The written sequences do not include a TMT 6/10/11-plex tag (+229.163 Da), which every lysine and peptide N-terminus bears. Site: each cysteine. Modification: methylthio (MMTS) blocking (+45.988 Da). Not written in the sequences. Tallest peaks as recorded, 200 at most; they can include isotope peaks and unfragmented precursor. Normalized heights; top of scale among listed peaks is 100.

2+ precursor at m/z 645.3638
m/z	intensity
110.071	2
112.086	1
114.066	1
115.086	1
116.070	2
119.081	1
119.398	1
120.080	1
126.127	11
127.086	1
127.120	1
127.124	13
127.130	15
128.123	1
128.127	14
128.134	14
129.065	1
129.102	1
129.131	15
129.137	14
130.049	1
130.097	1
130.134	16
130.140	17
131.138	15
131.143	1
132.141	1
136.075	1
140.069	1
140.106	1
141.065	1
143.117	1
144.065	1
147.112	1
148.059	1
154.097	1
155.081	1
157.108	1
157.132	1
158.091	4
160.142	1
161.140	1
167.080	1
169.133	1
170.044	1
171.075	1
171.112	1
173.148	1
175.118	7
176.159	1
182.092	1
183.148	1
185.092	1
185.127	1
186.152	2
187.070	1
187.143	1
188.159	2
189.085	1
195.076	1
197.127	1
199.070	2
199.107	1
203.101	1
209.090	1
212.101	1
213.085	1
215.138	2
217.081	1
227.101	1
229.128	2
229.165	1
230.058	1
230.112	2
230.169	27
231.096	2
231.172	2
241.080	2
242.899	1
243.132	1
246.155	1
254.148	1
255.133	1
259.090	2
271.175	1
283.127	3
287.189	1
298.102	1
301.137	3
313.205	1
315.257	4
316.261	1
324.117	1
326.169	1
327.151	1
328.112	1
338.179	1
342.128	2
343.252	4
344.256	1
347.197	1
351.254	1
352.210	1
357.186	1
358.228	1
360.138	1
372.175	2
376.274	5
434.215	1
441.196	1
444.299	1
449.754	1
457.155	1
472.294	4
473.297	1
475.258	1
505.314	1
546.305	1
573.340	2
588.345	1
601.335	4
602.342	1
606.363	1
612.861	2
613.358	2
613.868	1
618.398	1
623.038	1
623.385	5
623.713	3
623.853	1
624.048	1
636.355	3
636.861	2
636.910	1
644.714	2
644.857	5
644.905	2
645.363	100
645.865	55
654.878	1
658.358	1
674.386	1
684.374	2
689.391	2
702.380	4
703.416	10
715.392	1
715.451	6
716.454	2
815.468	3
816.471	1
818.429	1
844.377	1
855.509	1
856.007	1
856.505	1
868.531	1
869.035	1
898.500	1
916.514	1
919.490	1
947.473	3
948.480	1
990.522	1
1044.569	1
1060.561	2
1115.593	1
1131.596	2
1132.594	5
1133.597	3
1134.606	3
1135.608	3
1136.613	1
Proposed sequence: LEETITQAR
Chance of being right: 50%
Other contenders: IEETITQAR (confidence 50%)
The sequence fits with Ile and with Leu.
Identified fragments, taking the likeliest candidate: immonium R-17 at 112.086, reporter at 126.127, reporter at 127.120, reporter at 127.124, reporter at 127.130, reporter at 128.123, reporter at 128.127, reporter at 128.134, reporter at 129.131, reporter at 129.137, reporter at 130.134, reporter at 130.140, reporter at 131.138, reporter at 131.143, reporter M+1 at 132.141, y1-18 at 157.108, y1-17 at 158.091, y1 at 175.118, y2-17 at 229.128, tag ion at 230.169, tag ion M+1 at 231.172, y2 at 246.155, a1 at 315.257, a1 M+1 at 316.261, internal EET-18 at 342.128, b1 at 343.252, b1 M+1 at 344.256, y3-17 at 357.186, internal EET at 360.138, a2 at 444.299, b2 at 472.294, b2 M+1 at 473.297, y4 at 475.258, a3 at 573.340, y5 at 588.345, b3 at 601.335, b3 M+1 at 602.342, parent-18(2+) at 636.355, parent-18(2+) M+1 at 636.861, parent(2+) at 645.363, parent(2+) M+1 at 645.865, a4 at 674.386, b4-18 at 684.374, y6 at 689.391, b4 at 702.380, b5 at 815.468, b5 M+1 at 816.471, y7 at 818.429, b6-18 at 898.500, b6 at 916.514, y8 at 947.473, y8 M+1 at 948.480, b7 at 1044.569

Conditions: The study covers Mus musculus and Rattus norvegicus. Proteins digested with trypsin, TMT 10-plex labelled, pooled, high-pH RP fractionated; biotinylated (formerly S-nitrosated) peptides enriched by avidin affinity; nano-LC C18 on Orbitrap, data-dependent CID MS/MS. The sample was digested using trypsin. MS instrument: Q Exactive HF.